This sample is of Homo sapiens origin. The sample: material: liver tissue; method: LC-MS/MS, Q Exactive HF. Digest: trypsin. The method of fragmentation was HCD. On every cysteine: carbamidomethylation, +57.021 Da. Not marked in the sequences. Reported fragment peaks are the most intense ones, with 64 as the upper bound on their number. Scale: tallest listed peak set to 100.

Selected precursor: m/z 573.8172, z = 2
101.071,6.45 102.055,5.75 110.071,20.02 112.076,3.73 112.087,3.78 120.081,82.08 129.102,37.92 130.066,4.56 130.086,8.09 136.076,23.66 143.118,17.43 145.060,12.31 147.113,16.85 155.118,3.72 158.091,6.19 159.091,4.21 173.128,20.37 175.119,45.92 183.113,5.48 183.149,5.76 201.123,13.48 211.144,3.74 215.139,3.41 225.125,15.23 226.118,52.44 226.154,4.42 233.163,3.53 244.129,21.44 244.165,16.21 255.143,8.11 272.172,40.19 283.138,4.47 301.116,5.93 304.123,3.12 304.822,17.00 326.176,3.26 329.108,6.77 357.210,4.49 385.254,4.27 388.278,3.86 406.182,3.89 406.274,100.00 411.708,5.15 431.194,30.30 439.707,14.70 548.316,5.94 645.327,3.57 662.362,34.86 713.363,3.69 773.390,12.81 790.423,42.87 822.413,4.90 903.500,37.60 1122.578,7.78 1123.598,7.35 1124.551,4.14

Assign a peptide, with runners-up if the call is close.
[Carbamyl]-TVLQNYLPR (high)

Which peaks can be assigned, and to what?
| m/z | ion |
|---|---|
| 101.071 | immonium Q |
| 112.087 | immonium R-NH3 |
| 136.076 | immonium Y |
| 145.060 | b1 |
| 158.091 | y1-NH3 |
| 175.119 | y1 |
| 183.149 | internal-LP-CO |
| 211.144 | internal-LP |
| 226.118 | b2-H2O |
| 244.129 | b2 |
| 255.143 | y2-NH3 |
| 272.172 | y2 |
| 357.210 | b3 |
| 385.254 | y3 |
| 548.316 | y4 |
| 645.327 | y5-NH3 |
| 662.362 | y5 |
| 773.390 | y6-NH3 |
| 790.423 | y6 |
| 903.500 | y7 |

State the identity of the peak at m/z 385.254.
You are looking at y3 at m/z 385.254, which corresponds to the last 3 residues (LPR), charge 1+.